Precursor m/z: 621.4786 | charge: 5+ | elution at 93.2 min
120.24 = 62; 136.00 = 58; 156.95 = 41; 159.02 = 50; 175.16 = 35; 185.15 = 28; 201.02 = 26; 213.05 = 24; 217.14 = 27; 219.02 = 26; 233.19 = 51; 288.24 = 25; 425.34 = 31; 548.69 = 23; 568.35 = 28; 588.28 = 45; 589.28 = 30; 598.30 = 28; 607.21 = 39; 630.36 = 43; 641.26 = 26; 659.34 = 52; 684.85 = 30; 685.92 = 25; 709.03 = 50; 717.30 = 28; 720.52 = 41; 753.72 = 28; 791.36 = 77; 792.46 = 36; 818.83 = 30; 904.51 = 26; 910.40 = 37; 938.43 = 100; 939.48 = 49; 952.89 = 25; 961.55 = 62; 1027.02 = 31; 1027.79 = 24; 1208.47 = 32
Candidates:
  GYDRDIAFIMDDFQHAMSDSEAYHLR, probability 0.99
Calculated monoisotopic mass: 3102.3600 Da; Precursor error: -1.1 ppm; Intensity explained: 56%; Backbone bonds with an ion: 12 of 25; Protein: Protein piccolo (Pclo, Q9QYX7); Residues: 4341-4366; Observed mass: 3102.357 Da; Residues whose order the peaks leave open: G1-D5, I6-A7, D11-Q14, H15-A16, M17-E21
Peak annotations: 120.24 is immonium F | 136.00 is immonium Y | 175.16 is y1 | 213.05 is y3++ | 288.24 is y2 | 425.34 is y3 | 588.28 is y4 | 607.21 is b5 | 641.26 is y5-H2O or y16+++ | 659.34 is y5 | 709.03 is y12++ | 791.36 is b7 | 792.46 is b7 iso1 | 938.43 is b8 | 939.48 is b8 iso1 | 952.89 is y16-NH3++ or y16-H2O++ | 961.55 is y16++ | 1027.02 is y17++ | 1208.47 is y10

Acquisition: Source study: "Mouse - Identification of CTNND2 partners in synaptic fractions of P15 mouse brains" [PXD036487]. The sample material stems from Mus musculus. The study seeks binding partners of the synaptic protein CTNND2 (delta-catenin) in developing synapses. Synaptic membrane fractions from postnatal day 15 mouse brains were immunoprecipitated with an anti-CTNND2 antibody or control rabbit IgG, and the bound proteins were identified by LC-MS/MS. The proteins underwent trypsin digestion. The instrument was Orbitrap Fusion, and the fragmentation method was HCD. The fragment scans are low resolution (about ±0.5 m/z).